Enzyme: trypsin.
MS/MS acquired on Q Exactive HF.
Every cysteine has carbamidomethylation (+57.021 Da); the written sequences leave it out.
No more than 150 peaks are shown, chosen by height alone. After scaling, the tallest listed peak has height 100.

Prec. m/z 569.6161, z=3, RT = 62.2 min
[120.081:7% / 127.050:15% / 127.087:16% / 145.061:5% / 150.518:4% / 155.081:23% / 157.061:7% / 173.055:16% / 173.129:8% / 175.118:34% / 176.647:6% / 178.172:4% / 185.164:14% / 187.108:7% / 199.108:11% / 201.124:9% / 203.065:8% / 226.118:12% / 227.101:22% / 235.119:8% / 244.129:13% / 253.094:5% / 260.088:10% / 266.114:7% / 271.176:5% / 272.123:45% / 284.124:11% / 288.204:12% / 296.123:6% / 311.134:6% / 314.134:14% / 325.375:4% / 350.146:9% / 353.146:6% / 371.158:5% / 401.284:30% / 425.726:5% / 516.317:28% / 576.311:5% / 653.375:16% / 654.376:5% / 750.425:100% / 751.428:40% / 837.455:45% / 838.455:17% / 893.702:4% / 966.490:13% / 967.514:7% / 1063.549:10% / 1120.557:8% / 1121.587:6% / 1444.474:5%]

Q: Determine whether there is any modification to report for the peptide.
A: No, there is none to report.

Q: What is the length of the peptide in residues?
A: 16 amino acid residues.

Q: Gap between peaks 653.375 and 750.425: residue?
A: The residue mass of proline (P) is 97.053, which matches the gap of 97.050.

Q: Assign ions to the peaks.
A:
y(1) +R	175.12
y(2) +L	288.20
y(3) +I	401.28
y(4) +D	516.32
y(5) +H	653.38
y(6) +P	750.43
y(7) +S	837.46
y(8) +E	966.49
y(9) +P	1063.55
y(10) +G	1120.56
b(2) +GD	173.06
b(3) +V	272.12
y(2)-17	271.18
a(2)	145.06
a(3)	244.13
int. GP-28	127.09
int. GP	155.08
int. IS-28	173.13
int. PE-28	199.11
int. IS	201.12
int. SD	203.07
int. PE	227.10
int. PH	235.12
int. HD	253.09
int. SDG	260.09
int. GPE-18	266.11
int. GPE	284.12
int. PES-18	296.12
int. PES	314.13
int. PHD	350.15
int. GPES	371.16
int. PHDIL	576.31
y(5) M+1	654.38
y(6) M+1	751.43
y(7) M+1	838.46

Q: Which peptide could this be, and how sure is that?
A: GDVISDGPESPHDILR [0.99]

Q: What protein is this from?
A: DNA-directed RNA polymerase subunit beta' (rpoC, B4EYU8, Proteus mirabilis), residues 1207 to 1222.

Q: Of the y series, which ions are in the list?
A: y1, y2, y3, y4, y5, y6, y7, y8, y9 and y10.

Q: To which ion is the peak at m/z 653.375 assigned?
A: The ion y(5) accounts for m/z 653.375: the last 5 residues (HDILR), charge 1+.

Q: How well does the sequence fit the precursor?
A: Expected m/z 569.6163; deviation -0.4 ppm.